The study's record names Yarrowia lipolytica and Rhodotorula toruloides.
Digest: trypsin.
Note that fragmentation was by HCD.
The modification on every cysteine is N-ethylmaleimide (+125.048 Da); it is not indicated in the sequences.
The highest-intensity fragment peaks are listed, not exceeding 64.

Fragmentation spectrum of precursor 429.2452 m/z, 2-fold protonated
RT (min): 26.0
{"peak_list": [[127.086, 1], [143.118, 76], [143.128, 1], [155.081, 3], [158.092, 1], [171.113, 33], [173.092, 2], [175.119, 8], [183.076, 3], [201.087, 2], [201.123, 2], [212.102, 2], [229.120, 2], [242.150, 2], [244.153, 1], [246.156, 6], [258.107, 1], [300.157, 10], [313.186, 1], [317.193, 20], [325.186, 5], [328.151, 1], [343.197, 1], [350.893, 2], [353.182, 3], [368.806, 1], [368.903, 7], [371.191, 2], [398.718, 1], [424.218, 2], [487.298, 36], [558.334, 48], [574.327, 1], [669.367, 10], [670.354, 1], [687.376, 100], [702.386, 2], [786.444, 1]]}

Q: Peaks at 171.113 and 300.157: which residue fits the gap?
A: The separation is 129.044, consistent with glutamate (E) at residue mass 129.043.

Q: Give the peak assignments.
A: 175.119 = y1+ +R | 246.156 = y2+ +A | 317.193 = y3+ +A | 487.298 = y5+ +GL | 244.153 = y5++ | 558.334 = y6+ +A | 687.376 = y7+ +E | 786.444 = y8+ +V | 171.113 = b2+ +AV | 300.157 = b3+ +E | 371.191 = b4+ +A | 158.092 = y1-NH3+ | 669.367 = y7-H2O+ | 670.354 = y7-NH3+ | 353.182 = b4-H2O+ | 143.118 = a2+ | 343.197 = a4+ | 173.092 = int. EA-CO | 183.076 = int. EA-H2O | 201.087 = int. EA | 201.123 = int. VE-CO | 229.120 = int. VE | 242.150 = int. AGL | 258.107 = int. EAG | 313.186 = int. AGLA

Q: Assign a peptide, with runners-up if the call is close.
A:
#1 AVEAGLAAR (prob. 0.99)